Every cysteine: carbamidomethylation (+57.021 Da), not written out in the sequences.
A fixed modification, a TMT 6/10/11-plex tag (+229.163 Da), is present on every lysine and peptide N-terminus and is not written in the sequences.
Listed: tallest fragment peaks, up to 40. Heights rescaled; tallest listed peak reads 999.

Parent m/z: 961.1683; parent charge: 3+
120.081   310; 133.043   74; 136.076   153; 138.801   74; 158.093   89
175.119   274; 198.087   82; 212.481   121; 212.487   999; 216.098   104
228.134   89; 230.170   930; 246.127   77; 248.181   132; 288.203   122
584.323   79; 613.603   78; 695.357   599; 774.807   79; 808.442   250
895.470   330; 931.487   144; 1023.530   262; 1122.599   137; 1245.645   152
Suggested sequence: YSSQLSQVQCLITNVESQLGEIR (90%)
Modified residues: only the fixed ones; Calculated mass: 2880.4854 Da; Intensity explained: 66%; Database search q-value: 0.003; Measured neutral mass: 2880.483 Da; Stretches of unproven order: Y1-Q4, Q9-I12, T13-V15, E16-E21
Fragment assignments:
mz,ion
133.043,imm C(cam)
136.076,imm Y
158.093,y1-NH3
175.119,y1
198.087,SQ-H2O internal
216.098,SQ internal
228.134,QV internal
230.170,intact tag
288.203,y2
695.357,b4
808.442,b5
895.470,b6
931.487,y8
1023.530,b7
1122.599,b8
1245.645,y11

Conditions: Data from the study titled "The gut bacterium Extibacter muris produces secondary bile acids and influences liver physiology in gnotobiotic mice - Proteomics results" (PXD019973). The analysed material came from Mus musculus. Sample details: material: liver. The peptides come from proteins digested with trypsin. Data were collected on Q Exactive HF.